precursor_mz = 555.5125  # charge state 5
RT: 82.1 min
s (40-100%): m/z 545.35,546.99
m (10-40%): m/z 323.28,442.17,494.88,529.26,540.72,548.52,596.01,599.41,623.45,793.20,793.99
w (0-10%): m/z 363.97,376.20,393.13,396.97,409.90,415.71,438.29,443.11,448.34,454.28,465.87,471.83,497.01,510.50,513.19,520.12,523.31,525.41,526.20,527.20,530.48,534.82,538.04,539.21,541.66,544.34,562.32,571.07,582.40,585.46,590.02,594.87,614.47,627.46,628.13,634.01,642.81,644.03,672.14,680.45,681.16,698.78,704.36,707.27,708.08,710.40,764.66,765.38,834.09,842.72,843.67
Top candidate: (+229.16)-VLIMHGGLFSEDGVTLDDIRK(+229.16) (very high)
Mods: a TMT 6/10/11-plex tag on the N-terminus and a TMT 6/10/11-plex tag on K21 | Explained intensity: 39% | Protein match: Serine/threonine-protein phosphatase 5 (Ppp5c, Q60676) | Residues: 348-368 | Precursor neutral mass: 2772.526 Da
Fragment annotation: 323.28 is y3++; 376.20 is y1; 438.29 is y5++; 442.17 is b2; 443.11 is b2 isotope; 494.88 is y6++; 545.35 is y7++; 594.87 is y8++; 599.41 is b9++; 623.45 is y9++; 642.81 is b10++

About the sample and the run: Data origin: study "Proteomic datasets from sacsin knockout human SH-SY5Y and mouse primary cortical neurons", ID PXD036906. The specimen is from Mus musculus. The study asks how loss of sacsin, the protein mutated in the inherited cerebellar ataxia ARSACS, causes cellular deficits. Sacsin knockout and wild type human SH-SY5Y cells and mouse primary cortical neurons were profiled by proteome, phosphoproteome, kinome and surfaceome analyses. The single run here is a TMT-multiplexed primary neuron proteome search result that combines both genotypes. Enzymatic digestion was performed using trypsin. Tandem mass spectra were obtained by CID. Expect fragment mass errors of up to 0.5 m/z.